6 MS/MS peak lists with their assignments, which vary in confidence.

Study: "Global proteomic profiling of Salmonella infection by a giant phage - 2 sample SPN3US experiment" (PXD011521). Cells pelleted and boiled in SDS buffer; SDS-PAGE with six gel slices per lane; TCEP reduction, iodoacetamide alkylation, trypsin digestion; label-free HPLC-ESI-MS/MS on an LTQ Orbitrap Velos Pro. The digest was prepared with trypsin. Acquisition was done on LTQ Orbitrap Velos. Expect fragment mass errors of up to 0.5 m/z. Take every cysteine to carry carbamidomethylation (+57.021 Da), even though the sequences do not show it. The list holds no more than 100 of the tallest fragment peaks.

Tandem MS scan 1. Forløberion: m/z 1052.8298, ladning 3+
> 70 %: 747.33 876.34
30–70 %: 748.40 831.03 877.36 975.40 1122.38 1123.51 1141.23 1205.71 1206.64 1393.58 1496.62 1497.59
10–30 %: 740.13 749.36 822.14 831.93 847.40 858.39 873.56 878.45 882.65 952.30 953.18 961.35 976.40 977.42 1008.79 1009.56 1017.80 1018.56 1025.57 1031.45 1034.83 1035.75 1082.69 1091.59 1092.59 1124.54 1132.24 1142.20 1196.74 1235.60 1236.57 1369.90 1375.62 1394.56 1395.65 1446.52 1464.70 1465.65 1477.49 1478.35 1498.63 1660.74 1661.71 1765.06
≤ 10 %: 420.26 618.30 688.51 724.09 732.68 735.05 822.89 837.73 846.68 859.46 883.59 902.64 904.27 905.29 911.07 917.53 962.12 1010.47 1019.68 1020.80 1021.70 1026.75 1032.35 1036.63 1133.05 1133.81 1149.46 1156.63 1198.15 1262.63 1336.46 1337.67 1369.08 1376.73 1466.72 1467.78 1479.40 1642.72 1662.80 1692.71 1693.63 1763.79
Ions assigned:
420.26  y_4
747.33  y_7 +PTE
876.34  y_8 +E
975.40  y_9 +V
1122.38  y_10 +M[Oxidation]
1235.60  y_11 +L
618.30  y_11++
1336.46  y_12 +T
1393.58  y_13 +G
1464.70  y_14 +A
732.68  y_14++
1660.74  y_16 +PV
831.03  y_16++
904.27  y_17++ +F
1021.70  y_19++ +M[Oxidation]S
1465.65  y_27++
917.53  b_8
1262.63  b_11 +PTM[Oxidation]
1496.62  b_13 +SF
1692.71  b_15 +PV
847.40  b_15++
1763.79  b_16 +A
882.65  b_16++
911.07  b_17++ +G
961.35  b_18++ +T
1091.59  b_20++ +LM[Oxidation]
1141.23  b_21++ +V
1205.71  b_22++ +E
1369.08  b_25++ +PTE
1375.62  y_13-H2O
1642.72  y_16-H2O
873.56  b_16-H2O++
1082.69  b_20-H2O++
1132.24  b_21-H2O++
1196.74  b_22-H2O++
748.40  y_7 13C
877.36  y_8 13C
976.40  y_9 13C
1123.51  y_10 13C
1236.57  y_11 13C
1376.73  y_13-H2O 13C
1394.56  y_13 13C
1497.59  b_13 13C
1661.71  y_16 13C
1693.63  b_15 13C
Candidates:
#1 LIDYGFHAPTM[Oxidation]SFPVAGTLM[Oxidation]VEPTESEGK (99%)
Cleavages seen: 15 of 28; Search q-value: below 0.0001; Precursor neutral mass: 3155.468 Da; Order not fixed by the main ion series: D3-A8, P9-T10, P14-V15, P23-E25, S26-K29

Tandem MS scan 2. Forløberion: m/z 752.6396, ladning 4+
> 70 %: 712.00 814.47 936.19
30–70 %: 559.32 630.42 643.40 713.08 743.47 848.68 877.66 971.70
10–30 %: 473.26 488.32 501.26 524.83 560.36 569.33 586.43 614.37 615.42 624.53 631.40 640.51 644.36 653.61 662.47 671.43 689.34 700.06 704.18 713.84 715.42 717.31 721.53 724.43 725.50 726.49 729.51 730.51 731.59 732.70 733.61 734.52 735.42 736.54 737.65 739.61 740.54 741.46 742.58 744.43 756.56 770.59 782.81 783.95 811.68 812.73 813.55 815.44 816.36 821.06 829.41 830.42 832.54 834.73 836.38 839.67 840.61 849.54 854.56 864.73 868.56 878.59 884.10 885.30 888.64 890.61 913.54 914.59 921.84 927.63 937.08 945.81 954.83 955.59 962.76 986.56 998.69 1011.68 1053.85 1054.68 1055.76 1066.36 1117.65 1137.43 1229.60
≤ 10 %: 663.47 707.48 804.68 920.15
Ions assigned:
473.26  y_4
586.43  y_5 +I
643.40  y_6 +G
756.56  y_7 +L
986.56  y_9 +TE
936.19  y_18++
971.70  y_19++ +A
689.34  b_7
836.38  b_8 +M[Oxidation]
1066.36  b_10 +TE
1137.43  b_11 +A
884.10  b_17++
1011.68  b_20++ +AAL
770.59  y_15++ or b_15++
644.36  y_6 13C
Candidates:
#1 TTAAACLM[Oxidation]TEAPSFANLAALTELGIQVVK (90%)
Cleavages seen: 10 of 28; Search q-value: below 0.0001; Precursor neutral mass: 3006.529 Da; Order not fixed by the main ion series: T1-L7, T9-E10, P12-L17, A18-L20, T21-E22, Q26-K29

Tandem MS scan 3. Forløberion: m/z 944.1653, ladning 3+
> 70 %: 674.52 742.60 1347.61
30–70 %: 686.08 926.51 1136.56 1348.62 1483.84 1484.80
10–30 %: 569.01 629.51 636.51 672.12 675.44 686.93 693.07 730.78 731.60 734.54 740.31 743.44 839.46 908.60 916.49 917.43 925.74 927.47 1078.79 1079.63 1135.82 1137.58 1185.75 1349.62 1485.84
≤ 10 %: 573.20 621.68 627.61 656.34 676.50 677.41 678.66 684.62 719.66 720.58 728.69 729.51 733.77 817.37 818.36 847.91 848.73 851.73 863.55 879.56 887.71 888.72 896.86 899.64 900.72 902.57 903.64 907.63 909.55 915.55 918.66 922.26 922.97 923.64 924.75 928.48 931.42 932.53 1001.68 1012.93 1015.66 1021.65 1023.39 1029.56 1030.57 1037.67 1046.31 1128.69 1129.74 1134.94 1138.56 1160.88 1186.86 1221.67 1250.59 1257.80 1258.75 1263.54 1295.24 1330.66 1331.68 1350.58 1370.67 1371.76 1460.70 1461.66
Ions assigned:
740.31  y_6
839.46  y_7 +V
926.51  y_8 +S
1136.56  y_10 +PI
569.01  y_10++
1250.59  y_11 +N
1347.61  y_12 +P
674.52  y_12++
1460.70  y_13 +L
730.78  y_13++
879.56  y_16++ +ALL
1257.80  b_12
629.51  b_12++
1370.67  b_13 +L
686.08  b_13++
1483.84  b_14 +L
742.60  b_14++
847.91  b_16++ +PN
1046.31  b_20++
1330.66  y_12-NH3
1137.58  y_10 13C
1258.75  b_12 13C
1331.68  y_12-NH3 13C
1348.62  y_12 13C
1371.76  b_13 13C
1461.66  y_13 13C
1484.80  b_14 13C
Candidates:
#1 VQQLIHPGAEALLLPNPISVEM[Oxidation]SAMR (60%)
#2 VQQLIHPGAEALLLPNPISVEMSAM[Oxidation]R (40%)
The peaks do not settle the modification site.
Precursor neutral mass: 2829.474 Da

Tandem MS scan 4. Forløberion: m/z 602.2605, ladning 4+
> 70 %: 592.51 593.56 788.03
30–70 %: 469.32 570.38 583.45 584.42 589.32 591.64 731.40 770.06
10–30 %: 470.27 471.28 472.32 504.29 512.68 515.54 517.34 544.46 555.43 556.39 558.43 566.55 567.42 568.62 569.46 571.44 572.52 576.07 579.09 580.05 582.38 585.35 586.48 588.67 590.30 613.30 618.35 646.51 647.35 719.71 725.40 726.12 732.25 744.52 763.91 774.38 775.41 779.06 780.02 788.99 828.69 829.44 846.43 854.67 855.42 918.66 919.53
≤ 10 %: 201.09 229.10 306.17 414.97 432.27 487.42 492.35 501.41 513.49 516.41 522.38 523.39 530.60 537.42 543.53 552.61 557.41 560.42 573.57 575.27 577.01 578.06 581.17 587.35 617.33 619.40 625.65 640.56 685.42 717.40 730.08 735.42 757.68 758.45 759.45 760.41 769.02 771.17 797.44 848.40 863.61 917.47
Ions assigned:
306.17  y_2 +MR
469.32  y_3 +Y
570.38  y_4 +T
744.52  y_13++
788.03  y_14++ +S
731.40  y_19+++
770.06  y_20+++ +D
522.38  b_5
685.42  b_6 +Y
575.27  b_10++
769.02  b_14++
797.44  b_15++ +G
735.42  y_13-H2O++
504.29  b_5-H2O
470.27  y_3 13C
571.44  y_4 13C
Candidates:
#1 VDGLHYFSDDKGSDGDQTYMR (99%)
Cleavages seen: 12 of 20; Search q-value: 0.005; Precursor neutral mass: 2405.013 Da; Order not fixed by the main ion series: G3-H5, K11-D14, D16-Q17, M20-R21

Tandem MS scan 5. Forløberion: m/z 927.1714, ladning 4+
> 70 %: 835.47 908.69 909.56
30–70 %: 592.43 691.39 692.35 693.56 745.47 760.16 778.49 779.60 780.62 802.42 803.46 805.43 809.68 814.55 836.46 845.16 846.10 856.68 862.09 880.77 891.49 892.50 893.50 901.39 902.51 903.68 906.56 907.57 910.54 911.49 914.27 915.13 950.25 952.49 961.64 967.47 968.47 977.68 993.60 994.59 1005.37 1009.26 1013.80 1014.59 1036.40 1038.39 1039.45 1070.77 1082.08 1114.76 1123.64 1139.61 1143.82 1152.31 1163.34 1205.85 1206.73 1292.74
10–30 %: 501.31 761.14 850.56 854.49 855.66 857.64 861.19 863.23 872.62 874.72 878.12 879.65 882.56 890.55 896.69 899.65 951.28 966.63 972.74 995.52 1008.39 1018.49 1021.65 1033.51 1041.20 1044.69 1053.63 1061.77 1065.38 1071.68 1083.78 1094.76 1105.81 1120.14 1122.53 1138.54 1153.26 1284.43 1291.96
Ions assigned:
592.43  y_5
778.49  y_7 +DA
835.47  y_8 +G
906.56  y_9 +A
977.68  y_10 +A
993.60  y_19++
1152.31  y_22++ +SET
1284.43  y_24++ +TY
691.39  b_6
854.49  b_7 +Y
967.47  b_8 +L
1038.39  b_9 +A
1139.61  b_10 +T
1122.53  b_10-NH3
836.46  y_8 13C
907.57  y_9 13C
1039.45  b_9 13C
Candidates:
#1 YDANNIYLATTYSETLNMTTFGEDAAGDAFIANK (90%)
Cleavages seen: 12 of 33; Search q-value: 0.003; Precursor neutral mass: 3704.656 Da; Order not fixed by the main ion series: Y1-I6, T11-Y12, S13-T15, L16-D24, D28-A29, F30-K34

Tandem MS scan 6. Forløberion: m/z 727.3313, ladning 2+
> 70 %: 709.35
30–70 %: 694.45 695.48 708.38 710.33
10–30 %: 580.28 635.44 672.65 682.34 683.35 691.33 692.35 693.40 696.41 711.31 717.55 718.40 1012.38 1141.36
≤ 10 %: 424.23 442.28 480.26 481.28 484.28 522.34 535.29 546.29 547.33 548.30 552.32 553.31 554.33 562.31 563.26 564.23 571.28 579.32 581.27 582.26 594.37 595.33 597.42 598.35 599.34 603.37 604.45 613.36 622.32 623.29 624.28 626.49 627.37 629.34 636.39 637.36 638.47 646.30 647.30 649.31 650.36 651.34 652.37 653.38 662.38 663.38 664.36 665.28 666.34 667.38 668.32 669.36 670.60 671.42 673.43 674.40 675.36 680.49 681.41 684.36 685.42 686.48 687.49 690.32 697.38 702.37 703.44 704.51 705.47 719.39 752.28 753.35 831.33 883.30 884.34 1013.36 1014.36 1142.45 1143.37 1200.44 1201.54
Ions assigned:
580.28  y_4
752.28  y_6 +AT
883.30  y_7 +M
1012.38  y_8 +E
1141.36  y_9 +E
635.44  y_10++ +K
571.28  b_5
702.37  b_6 +M
424.23  b_4-H2O
553.31  b_5-H2O
718.40  p-H2O++
581.27  y_4 13C
703.44  b_6 13C
753.35  y_6 13C
884.34  y_7 13C
1013.36  y_8 13C
1142.45  y_9 13C
Candidates:
#1 IAKEEMATEM[Oxidation]ER (45%)
#2 IAKEEMETEM[Oxidation]AR (40%)
The evidence is split between these peptides.
Precursor neutral mass: 1452.648 Da